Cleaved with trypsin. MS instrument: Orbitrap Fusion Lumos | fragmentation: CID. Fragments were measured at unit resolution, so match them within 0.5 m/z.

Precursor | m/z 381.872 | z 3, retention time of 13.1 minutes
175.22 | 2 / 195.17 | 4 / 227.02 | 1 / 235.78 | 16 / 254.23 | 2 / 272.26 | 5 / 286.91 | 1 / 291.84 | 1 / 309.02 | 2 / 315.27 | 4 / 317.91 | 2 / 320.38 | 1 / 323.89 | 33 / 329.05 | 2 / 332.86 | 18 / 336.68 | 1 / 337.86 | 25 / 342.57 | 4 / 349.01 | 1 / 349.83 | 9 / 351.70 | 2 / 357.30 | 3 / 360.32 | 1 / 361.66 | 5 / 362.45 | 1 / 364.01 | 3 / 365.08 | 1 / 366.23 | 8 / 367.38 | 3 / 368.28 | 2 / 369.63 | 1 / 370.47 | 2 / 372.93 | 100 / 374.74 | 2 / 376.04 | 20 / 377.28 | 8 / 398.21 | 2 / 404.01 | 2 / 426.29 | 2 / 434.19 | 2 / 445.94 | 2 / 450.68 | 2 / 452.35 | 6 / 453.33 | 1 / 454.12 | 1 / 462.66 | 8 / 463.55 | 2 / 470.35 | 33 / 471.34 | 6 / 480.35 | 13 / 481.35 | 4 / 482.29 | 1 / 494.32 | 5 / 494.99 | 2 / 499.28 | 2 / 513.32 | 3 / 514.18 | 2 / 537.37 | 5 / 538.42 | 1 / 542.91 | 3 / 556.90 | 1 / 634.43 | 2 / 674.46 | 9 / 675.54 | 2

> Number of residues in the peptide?
Peptide length = 10 residues.

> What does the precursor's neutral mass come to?
It is 1142.594 Da, since (m/z − 1.00728) × 3 gives that value.

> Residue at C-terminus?
Arginine, symbol R.

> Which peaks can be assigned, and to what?
272.26: y2
470.35: y4
235.78: y4++
332.86: y6++
494.32: y9++
480.35: b4
537.37: b5
674.46: b6
337.86: b6++
323.89: b9+++ or y6-H2O++
376.04: p-H2O+++
471.34: y4 M+1
481.35: b4 M+1
538.42: b5 M+1
675.54: b6 M+1

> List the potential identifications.
1) RPPEGHPTPR	99%

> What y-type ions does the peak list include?
y2, y4, y6 and y9.

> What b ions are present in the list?
b4, b5 and b6.

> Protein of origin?
Caskin-1 (Caskin1, Q6P9K8), residues 1024 to 1033.

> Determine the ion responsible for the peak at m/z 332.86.
The ion y6++ accounts for m/z 332.86: the last 6 residues (GHPTPR), charge 2+.